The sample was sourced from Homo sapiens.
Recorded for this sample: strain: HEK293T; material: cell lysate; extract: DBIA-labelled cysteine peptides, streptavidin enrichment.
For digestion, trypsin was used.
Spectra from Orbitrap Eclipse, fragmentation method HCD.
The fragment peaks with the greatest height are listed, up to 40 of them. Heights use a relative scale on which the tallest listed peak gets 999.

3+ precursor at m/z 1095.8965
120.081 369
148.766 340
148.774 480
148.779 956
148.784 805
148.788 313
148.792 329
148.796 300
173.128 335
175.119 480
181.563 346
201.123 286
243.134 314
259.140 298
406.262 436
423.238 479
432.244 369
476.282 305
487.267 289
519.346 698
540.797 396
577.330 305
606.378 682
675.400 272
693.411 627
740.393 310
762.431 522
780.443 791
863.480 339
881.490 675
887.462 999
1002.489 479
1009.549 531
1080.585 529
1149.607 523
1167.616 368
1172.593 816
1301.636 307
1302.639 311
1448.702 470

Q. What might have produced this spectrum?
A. (tmtpro)-TLSSSTQASLEIDSLFEGIDFYTSITR (99%)

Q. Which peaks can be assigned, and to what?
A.
- imm(F), 120.081
- int. LS-CO, 173.128
- y1, 175.119
- int. LS, 201.123
- int. LE, 243.134
- y2-NH3, 259.140
- b1, 406.262
- y4, 476.282
- b2, 519.346
- y5, 577.330
- b3, 606.378
- b4-H2O, 675.400
- b4, 693.411
- y6, 740.393
- b5-H2O, 762.431
- b5, 780.443
- b6-H2O, 863.480
- b6, 881.490
- y7, 887.462
- y8, 1002.489
- b7, 1009.549
- b8, 1080.585
- b9-H2O, 1149.607
- b9, 1167.616
- y10, 1172.593
- y11, 1301.636
- y11 M+1, 1302.639
- y12, 1448.702